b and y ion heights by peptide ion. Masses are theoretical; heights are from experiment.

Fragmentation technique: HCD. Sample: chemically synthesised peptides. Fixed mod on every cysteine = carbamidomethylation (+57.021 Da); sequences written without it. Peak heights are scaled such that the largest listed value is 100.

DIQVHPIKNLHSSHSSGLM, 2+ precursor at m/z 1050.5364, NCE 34
229.118 21 b2
357.177 100 b3
456.245 38 b4
593.304 47 b5
631.287 16 y6
718.319 8 y7
754.388 10 y14(2+)
803.926 12 b14(2+)
805.351 16 y8
822.917 19 y15(2+)
847.442 10 b15(2+)
919.469 13 b17(2+)
936.481 3 y17(2+)
942.410 19 y9
976.011 19 b18(2+)
993.023 8 y18(2+)
1055.494 8 y10
1158.663 5 b10
1169.537 8 y11
1295.722 8 b11
1297.632 5 y12
1410.716 4 y13
1507.769 27 y14

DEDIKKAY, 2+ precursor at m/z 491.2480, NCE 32
182.081 100 y1
245.077 62 b2
253.118 18 y2
311.700 21 y5(2+)
360.104 54 b3
369.213 50 y6(2+)
381.213 34 y3
400.711 10 b7(2+)
433.735 33 y7(2+)
509.308 37 y4
622.392 21 y5
729.378 16 b6
737.419 52 y6
800.415 14 b7

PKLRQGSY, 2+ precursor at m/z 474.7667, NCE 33
182.081 25 y1
226.155 12 b2
269.113 4 y2
312.203 2 b5(2+)
339.239 4 b3
340.714 3 b6(2+)
384.230 12 b7(2+)
426.240 19 y7(2+)
454.193 1 y4
495.340 4 b4
610.294 16 y5
623.399 1 b5
680.420 5 b6
723.378 100 y6
767.452 5 b7
851.473 63 y7

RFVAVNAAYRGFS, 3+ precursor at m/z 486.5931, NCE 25
106.050 15 y1
237.645 2 b4(2+)
253.118 1 y2
287.179 19 b5(2+)
315.156 3 y5(2+)
344.200 17 b6(2+)
350.674 6 y6(2+)
379.719 22 b7(2+)
386.193 4 y7(2+)
403.245 11 b3
443.214 3 y8(2+)
466.241 11 y4
474.282 93 b4
573.351 63 b5
574.820 4 b10(2+)
603.331 6 b11(2+)
629.304 100 y5
676.865 19 b12(2+)
687.394 57 b6
700.341 69 y6
758.431 18 b7
771.378 33 y7
829.468 3 b8
885.421 19 y8

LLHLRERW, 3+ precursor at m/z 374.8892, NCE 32
205.097 5 y1
227.175 3 b2
323.675 3 y4(2+)
361.198 11 y2
364.234 8 b3
380.217 20 y5(2+)
448.746 98 y6(2+)
490.241 9 y3
505.288 100 y7(2+)
646.342 3 y4

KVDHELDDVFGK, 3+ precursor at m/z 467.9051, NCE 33
147.113 75 y1
204.134 98 y2
228.171 3 b2
240.632 19 b4(2+)
305.153 19 b5(2+)
343.198 8 b3
351.203 100 y3
361.695 5 b6(2+)
397.208 5 y7(2+)
419.209 5 b7(2+)
450.271 36 y4
476.722 32 b8(2+)
480.257 37 b4
526.256 7 b9(2+)
530.259 36 y9(2+)
565.298 36 y5
587.772 39 y10(2+)
609.299 19 b5
628.301 25 b11(2+)
637.307 37 y11(2+)
680.325 69 y6
722.383 8 b6
793.409 42 y7
837.410 8 b7
922.452 34 y8
952.437 17 b8
1051.505 12 b9

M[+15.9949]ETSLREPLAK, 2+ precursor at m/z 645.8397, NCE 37
147.113 91 y1
218.150 100 y2
277.085 39 b2
331.234 5 y3
357.219 2 y6(2+)
367.679 3 b6(2+)
378.133 11 b3
428.287 44 y4
432.200 23 b7(2+)
480.726 13 b8(2+)
507.801 23 y9(2+)
537.268 2 b9(2+)
557.329 3 y5
572.322 11 y10(2+)
713.430 15 y6
734.350 8 b6
826.515 20 y7
863.393 37 b7
913.547 48 y8
960.445 3 b8
1014.594 91 y9
1073.530 28 b9
1143.637 18 y10
1144.567 21 b10

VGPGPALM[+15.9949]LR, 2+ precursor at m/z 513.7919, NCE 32
157.097 4 b2
175.119 3 y1
254.150 1 b3
288.203 2 y2
311.171 6 b4
358.710 52 y6(2+)
387.221 13 y7(2+)
435.238 6 y3
435.747 100 y8(2+)
464.258 31 y9(2+)
548.323 10 y4
619.360 9 y5
716.412 36 y6
773.434 38 y7
870.487 5 y8
927.508 5 y9

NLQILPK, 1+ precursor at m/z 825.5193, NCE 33
147.113 6 y1
228.134 16 b2
244.166 32 y2
356.193 100 b3
357.250 23 y3
469.277 82 b4
470.334 6 y4
582.361 13 b5
598.392 6 y5

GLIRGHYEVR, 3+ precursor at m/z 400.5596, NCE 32
171.113 7 b2
175.119 31 y1
274.187 77 y2
283.650 3 y4(2+)
317.693 14 b6(2+)
352.180 6 y5(2+)
380.690 5 y6(2+)
399.224 2 b7(2+)
403.230 44 y3
440.298 6 b4
458.741 18 y7(2+)
463.746 4 b8(2+)
497.319 6 b5
515.283 100 y8(2+)
566.293 58 y4
571.825 5 y9(2+)
634.378 30 b6
703.352 3 y5
760.374 11 y6

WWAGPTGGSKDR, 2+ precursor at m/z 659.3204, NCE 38
175.119 30 y1
290.146 3 y2
310.162 1 y6(2+)
360.685 2 y7(2+)
373.166 18 b2
409.212 10 y8(2+)
418.241 2 y3
437.723 12 y9(2+)
444.203 3 b3
473.241 5 y10(2+)
505.273 4 y4
562.294 9 y5
566.281 3 y11(2+)
619.316 23 y6
720.363 13 y7
817.416 25 y8
874.438 57 y9
945.475 100 y10
1131.554 10 y11

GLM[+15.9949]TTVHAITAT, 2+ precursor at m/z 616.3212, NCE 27
120.066 97 y1
171.113 29 b2
191.103 44 y2
292.150 20 y3
318.148 20 b3
521.273 28 b10(2+)
556.792 79 b11(2+)
813.446 25 y8
914.494 56 y9
940.492 100 b9
1041.540 42 b10
1061.530 35 y10
1112.577 70 b11

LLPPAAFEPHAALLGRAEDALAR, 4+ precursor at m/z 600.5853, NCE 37
175.119 13 y1
227.175 14 b2
430.277 34 y4
479.757 5 y9(2+)
488.607 16 y14(3+)
520.958 28 y15(3+)
536.299 8 y10(2+)
545.304 7 y5
572.811 2 b11(2+)
592.841 10 y11(2+)
612.995 3 y17(3+)
628.359 40 y12(2+)
636.674 9 y18(3+)
660.353 13 y19(3+)
663.878 73 y13(2+)
664.872 12 b13(2+)
692.704 15 y20(3+)
725.055 13 y21(3+)
732.408 13 y14(2+)
745.384 4 y7
780.934 100 y15(2+)
845.455 26 y16(2+)
901.485 2 y8
918.989 24 y17(2+)
954.508 21 y18(2+)
990.026 23 y19(2+)
1038.553 8 y20(2+)

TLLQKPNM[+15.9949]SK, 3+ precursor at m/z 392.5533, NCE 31
147.113 17 y1
215.139 23 b2
234.145 8 y2
360.689 9 y6(2+)
381.180 8 y3
481.260 22 y8(2+)
495.223 9 y4
537.802 4 y9(2+)
592.276 100 y5
720.371 41 y6
848.429 3 y7